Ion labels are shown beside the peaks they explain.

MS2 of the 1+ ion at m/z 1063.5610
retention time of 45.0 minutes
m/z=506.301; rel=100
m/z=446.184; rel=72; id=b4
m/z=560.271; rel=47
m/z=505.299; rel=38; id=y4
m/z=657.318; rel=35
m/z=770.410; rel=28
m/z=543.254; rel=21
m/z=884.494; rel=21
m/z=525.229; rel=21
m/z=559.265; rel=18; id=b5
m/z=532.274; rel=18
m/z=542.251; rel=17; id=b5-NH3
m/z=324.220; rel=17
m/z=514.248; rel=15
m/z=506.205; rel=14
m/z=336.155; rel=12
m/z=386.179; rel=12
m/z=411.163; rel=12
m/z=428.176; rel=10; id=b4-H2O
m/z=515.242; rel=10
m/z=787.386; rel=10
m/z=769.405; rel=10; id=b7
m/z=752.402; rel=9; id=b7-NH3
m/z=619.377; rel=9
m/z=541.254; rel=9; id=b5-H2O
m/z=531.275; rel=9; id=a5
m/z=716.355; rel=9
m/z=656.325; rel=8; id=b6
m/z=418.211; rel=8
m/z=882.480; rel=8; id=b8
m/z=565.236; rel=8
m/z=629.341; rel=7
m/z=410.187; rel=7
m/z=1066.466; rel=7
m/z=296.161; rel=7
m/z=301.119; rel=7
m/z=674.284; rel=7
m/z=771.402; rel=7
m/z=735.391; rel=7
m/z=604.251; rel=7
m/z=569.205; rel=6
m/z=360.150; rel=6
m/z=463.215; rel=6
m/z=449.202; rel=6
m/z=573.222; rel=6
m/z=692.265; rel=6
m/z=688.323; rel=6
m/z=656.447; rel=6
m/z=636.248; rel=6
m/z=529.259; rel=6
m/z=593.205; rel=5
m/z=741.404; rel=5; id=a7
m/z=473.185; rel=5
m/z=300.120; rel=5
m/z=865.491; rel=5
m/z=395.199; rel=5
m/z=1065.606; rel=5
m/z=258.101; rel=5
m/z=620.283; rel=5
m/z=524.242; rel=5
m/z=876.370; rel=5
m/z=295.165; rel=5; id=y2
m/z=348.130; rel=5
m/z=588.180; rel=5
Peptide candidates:
1) STEQIPILY (very strong, 99%)
Molecular formula: C49H78N10O16 | Theoretical neutral mass: 1062.5597 Da | Precursor error: -5.6 ppm | Explained intensity: 27% | Bonds covered: 5 of 8 | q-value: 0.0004 | Protein match: Glutamine--fructose-6-phosphate aminotransferase [isomerizing] 2 (GFPT2, O94808) | Neutral mass: 1062.554 Da | Order not shown by the fragments: S1-Q4

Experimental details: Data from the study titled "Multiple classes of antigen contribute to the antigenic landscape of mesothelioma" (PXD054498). Species sampled: Homo sapiens. Recorded for this sample: material: pleural effusion cells; clinical group: epithelioid malignant pleural mesothelioma; extract: HLA class I peptides (W6/32 immunoprecipitation). Enzyme: none (no digestion step). Acquisition instrument: Bruker Daltonics timsTOF series.